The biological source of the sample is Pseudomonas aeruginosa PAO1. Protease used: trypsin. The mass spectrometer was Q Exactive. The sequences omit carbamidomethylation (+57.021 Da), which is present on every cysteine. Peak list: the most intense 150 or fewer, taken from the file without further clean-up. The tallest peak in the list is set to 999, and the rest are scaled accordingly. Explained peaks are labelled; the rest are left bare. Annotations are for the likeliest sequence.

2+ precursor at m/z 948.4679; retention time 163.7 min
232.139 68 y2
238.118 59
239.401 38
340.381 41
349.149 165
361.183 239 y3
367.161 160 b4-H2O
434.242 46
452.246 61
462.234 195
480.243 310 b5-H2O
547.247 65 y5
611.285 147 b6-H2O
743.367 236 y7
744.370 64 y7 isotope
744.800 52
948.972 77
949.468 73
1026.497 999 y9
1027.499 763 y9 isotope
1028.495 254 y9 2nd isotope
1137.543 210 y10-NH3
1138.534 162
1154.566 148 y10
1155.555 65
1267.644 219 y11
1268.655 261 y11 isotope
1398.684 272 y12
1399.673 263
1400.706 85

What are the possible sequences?
EGPTLMLQPWPVADEGR [confident]